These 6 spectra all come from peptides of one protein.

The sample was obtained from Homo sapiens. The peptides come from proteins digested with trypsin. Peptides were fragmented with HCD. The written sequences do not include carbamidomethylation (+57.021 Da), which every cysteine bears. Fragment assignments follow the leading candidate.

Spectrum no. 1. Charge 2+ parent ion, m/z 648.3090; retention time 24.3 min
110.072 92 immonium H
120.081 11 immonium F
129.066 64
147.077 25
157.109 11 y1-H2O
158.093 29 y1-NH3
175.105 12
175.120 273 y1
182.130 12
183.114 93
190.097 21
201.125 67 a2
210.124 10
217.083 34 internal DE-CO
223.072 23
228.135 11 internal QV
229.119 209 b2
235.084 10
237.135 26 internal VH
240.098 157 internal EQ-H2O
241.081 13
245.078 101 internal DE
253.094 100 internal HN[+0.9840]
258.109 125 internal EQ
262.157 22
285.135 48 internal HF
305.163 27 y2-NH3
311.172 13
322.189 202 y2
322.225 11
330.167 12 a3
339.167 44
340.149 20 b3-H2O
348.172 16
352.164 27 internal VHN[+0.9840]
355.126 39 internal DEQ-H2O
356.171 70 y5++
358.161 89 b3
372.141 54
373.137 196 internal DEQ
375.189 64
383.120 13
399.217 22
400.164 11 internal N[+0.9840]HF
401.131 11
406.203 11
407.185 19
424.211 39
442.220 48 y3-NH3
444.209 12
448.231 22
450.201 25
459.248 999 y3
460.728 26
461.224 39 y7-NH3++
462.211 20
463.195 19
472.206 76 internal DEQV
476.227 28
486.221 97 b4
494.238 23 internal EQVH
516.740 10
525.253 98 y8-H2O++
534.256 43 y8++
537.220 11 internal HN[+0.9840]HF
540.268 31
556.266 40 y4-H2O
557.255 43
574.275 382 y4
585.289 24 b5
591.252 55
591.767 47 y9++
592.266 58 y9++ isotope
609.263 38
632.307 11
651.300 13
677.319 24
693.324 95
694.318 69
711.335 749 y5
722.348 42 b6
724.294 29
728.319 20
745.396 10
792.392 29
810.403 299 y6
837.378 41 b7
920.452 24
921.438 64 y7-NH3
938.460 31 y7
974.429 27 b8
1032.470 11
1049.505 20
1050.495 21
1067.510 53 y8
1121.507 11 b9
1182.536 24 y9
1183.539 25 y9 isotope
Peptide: IDEQVHN[+0.9840]HFR [firm]

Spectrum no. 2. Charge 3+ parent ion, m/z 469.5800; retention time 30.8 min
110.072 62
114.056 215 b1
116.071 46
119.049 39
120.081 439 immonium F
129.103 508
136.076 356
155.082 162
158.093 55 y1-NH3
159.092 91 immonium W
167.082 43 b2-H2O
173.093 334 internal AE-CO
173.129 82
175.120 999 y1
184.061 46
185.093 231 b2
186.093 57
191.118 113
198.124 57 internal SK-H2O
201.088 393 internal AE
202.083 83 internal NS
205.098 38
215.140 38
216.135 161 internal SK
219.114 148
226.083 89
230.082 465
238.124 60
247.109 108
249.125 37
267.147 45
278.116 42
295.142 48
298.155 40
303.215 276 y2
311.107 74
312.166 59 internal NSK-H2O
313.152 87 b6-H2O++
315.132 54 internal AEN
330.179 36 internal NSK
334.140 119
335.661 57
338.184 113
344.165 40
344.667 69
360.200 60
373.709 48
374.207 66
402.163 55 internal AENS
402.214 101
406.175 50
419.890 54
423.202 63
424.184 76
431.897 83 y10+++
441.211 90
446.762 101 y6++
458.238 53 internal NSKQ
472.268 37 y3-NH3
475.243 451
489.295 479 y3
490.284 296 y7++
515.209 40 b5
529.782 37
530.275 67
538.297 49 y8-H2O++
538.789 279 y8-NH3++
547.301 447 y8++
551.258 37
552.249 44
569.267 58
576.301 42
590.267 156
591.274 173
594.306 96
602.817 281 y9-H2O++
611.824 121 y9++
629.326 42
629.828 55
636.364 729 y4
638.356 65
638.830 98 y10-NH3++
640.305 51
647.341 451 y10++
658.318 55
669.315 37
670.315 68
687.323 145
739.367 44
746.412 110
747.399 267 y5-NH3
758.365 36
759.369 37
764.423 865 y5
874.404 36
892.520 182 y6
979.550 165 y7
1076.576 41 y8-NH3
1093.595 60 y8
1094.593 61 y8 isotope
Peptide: [+42.0106]-AAENSKQFWKR [firm]

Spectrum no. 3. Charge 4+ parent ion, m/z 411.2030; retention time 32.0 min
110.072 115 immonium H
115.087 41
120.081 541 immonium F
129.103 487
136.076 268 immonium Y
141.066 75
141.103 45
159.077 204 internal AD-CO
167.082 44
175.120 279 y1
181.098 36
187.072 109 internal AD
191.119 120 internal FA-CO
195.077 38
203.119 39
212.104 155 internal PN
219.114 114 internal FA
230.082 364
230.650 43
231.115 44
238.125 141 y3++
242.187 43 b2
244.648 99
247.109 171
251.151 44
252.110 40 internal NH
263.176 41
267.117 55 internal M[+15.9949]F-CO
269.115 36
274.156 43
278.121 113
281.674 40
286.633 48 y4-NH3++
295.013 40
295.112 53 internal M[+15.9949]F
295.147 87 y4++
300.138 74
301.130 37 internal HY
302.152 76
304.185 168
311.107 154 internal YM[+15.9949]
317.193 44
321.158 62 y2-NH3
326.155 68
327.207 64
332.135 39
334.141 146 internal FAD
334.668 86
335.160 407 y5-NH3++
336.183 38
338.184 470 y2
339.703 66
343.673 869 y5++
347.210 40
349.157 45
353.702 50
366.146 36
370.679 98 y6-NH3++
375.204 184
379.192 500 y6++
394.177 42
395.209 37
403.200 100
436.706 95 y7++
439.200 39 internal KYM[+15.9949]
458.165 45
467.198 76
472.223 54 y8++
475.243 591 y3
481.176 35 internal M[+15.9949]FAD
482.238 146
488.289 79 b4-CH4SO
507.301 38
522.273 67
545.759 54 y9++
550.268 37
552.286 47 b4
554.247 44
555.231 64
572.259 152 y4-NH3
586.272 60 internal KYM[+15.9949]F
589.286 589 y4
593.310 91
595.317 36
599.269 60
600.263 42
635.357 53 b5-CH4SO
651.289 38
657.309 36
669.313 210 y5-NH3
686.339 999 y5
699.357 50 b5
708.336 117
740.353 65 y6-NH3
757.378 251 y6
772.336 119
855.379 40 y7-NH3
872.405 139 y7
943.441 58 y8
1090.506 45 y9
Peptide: LKYM[+15.9949]FADAPNHYR [firm]

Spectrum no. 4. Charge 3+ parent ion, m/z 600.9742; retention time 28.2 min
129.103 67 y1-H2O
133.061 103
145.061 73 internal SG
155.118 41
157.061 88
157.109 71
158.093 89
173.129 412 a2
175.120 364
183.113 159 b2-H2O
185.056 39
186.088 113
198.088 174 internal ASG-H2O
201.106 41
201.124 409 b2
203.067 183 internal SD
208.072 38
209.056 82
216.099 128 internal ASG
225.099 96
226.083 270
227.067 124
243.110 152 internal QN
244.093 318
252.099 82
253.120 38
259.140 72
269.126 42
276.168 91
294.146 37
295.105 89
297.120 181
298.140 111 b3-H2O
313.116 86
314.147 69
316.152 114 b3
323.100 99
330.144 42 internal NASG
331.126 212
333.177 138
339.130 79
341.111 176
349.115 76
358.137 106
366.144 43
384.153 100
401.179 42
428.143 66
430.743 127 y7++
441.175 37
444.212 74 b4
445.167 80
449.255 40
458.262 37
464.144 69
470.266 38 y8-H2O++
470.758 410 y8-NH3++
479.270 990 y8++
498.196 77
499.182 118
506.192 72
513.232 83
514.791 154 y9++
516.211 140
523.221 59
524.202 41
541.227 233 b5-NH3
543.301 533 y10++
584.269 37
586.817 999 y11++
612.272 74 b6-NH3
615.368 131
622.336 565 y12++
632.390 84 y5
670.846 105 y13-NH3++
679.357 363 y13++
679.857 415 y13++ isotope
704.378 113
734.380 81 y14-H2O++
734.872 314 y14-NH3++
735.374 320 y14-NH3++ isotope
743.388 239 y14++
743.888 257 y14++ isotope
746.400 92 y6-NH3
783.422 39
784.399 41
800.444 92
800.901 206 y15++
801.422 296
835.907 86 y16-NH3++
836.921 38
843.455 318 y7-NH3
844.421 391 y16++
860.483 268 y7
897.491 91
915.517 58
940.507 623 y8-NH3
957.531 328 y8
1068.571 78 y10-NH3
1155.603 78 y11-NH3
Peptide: ISDQNASGAPPMTVREK [good]

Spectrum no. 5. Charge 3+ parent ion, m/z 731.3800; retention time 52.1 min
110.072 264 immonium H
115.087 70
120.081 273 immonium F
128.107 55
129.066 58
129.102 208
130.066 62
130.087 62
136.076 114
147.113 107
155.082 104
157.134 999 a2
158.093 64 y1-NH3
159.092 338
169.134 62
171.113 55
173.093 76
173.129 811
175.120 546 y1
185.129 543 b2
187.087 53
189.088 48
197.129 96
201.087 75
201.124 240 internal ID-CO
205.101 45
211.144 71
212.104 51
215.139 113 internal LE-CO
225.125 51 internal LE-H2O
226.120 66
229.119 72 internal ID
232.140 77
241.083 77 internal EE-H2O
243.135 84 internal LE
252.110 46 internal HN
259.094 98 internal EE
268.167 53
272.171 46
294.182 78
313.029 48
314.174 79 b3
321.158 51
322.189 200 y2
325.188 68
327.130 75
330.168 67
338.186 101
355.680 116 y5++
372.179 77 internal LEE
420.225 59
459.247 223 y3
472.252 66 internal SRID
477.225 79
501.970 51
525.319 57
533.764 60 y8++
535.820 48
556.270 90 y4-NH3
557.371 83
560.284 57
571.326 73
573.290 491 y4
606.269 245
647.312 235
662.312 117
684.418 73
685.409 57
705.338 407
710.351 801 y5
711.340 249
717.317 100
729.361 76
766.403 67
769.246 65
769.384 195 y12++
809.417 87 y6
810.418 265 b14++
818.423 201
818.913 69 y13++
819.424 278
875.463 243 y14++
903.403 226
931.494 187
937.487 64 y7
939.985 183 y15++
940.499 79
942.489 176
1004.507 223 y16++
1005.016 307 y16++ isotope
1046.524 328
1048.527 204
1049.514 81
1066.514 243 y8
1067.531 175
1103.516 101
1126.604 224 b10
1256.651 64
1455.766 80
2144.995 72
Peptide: ALEELVSRIDEQVHNHFR [firm]

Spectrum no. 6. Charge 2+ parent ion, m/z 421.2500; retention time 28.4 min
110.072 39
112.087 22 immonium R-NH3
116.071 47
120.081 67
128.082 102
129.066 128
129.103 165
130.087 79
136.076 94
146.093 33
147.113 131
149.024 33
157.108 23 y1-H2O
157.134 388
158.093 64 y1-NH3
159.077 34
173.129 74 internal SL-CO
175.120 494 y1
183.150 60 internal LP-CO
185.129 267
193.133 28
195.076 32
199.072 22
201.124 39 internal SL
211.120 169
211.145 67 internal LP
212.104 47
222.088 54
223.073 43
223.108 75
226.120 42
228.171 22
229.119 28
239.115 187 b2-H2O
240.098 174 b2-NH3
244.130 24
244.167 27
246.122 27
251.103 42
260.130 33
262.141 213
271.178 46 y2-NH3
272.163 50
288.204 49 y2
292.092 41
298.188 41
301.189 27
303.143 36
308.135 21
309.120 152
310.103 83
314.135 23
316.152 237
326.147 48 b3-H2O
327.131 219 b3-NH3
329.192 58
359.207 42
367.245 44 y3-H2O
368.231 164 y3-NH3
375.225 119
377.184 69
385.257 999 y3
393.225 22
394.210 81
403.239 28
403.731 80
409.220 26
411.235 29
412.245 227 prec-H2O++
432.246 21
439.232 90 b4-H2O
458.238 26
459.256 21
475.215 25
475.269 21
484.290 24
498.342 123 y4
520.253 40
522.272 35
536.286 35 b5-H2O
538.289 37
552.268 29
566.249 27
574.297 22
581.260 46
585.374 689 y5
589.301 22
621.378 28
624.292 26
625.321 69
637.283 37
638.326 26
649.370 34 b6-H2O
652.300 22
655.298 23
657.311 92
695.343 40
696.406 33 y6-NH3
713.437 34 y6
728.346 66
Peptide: QQSLPLR [firm]

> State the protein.
TBC1 domain family member 22B (TBC1D22B, Q9NU19).

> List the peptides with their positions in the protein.
AAENSKQFWKR (2-12), QQSLPLR (152-158), ISDQNASGAPPMTVREK (167-183), ALEELVSRIDEQVHNHFR (379-396), IDEQVHNHFR (387-396), LKYMFADAPNHYR (492-504).

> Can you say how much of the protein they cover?
The sequence coverage is 66 of 505 residues, equal to 13%.